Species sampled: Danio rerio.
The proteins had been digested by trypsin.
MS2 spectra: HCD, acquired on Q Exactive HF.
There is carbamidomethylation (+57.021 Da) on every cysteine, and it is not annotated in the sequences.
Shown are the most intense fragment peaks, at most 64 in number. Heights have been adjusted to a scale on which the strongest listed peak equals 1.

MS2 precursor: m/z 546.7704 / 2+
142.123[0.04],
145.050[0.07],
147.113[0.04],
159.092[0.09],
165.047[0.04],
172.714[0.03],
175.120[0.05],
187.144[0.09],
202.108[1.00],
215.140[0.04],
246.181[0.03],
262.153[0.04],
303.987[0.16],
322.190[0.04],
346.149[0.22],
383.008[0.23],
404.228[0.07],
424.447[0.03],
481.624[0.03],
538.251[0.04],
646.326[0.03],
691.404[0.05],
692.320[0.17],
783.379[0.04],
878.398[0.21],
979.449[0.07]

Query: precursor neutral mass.
1091.526 Da; that is (m/z − 1.00728) times 2.

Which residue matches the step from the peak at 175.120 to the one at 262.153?
A gap of 87.033 fits serine (S), residue mass 87.032.

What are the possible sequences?
ITWSDVESR
Conf.: confident, 99%

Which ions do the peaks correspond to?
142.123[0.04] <unknown>,
145.050[0.07] <unknown>,
147.113[0.04] <unknown>,
159.092[0.09] <imm W>,
165.047[0.04] <unknown>,
172.714[0.03] <unknown>,
175.120[0.05] <y1>,
187.144[0.09] <a2>,
202.108[1.00] <unknown>,
215.140[0.04] <b2>,
246.181[0.03] <unknown>,
262.153[0.04] <y2>,
303.987[0.16] <unknown>,
322.190[0.04] <unknown>,
346.149[0.22] <unknown>,
383.008[0.23] <unknown>,
404.228[0.07] <unknown>,
424.447[0.03] <unknown>,
481.624[0.03] <unknown>,
538.251[0.04] <p-NH3++>,
646.326[0.03] <unknown>,
691.404[0.05] <unknown>,
692.320[0.17] <y6>,
783.379[0.04] <unknown>,
878.398[0.21] <y7>,
979.449[0.07] <y8>

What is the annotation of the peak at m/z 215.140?
The peak at m/z 215.140 is b2: the first 2 residues (IT), charge 1+.

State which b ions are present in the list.
b2.

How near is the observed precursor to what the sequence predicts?
Expected m/z 546.7696; deviation +1.4 ppm.

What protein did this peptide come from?
Epimerase family protein SDR39U1 (sdr39u1, Q08C46), residues 39 to 47.